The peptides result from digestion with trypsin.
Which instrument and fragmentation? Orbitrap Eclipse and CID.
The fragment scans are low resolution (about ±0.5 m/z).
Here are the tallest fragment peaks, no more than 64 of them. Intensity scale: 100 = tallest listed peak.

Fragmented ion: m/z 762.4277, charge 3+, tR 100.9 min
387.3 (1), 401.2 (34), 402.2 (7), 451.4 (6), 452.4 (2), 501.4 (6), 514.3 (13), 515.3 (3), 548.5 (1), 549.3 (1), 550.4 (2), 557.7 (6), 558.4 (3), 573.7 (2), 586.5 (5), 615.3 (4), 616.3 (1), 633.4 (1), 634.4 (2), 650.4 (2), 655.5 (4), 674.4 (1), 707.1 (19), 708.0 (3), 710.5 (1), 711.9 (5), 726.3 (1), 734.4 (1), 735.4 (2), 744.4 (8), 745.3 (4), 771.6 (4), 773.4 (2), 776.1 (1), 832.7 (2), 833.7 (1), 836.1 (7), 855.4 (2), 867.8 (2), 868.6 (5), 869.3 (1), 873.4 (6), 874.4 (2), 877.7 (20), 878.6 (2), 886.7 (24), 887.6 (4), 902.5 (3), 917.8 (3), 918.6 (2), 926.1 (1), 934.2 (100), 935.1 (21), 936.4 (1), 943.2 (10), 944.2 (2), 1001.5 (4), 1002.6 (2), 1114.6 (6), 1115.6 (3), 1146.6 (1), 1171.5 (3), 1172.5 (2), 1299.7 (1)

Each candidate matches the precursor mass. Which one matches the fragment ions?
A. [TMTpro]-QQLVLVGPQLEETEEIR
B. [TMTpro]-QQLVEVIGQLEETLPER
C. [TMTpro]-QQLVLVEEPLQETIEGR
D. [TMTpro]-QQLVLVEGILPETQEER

Answer: B

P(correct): 0.99
Marked peaks:
- y3, 401.2
- y3 M+1, 402.2
- y4, 514.3
- y4 M+1, 515.3
- y5, 615.3
- y5 M+1, 616.3
- b9 2+, 650.4
- b10 2+, 707.1
- y6, 744.4
- y6 M+1, 745.3
- b11 2+, 771.6
- b12 2+, 836.1
- y7, 873.4
- y7 M+1, 874.4
- b13-H2O 2+, 877.7
- b13 2+, 886.7
- b5, 902.5
- b14-H2O 2+, 934.2
- b14 2+, 943.2
- b6, 1001.5
- b6 M+1, 1002.6
- y10, 1171.5
- y10 M+1, 1172.5
- b9, 1299.7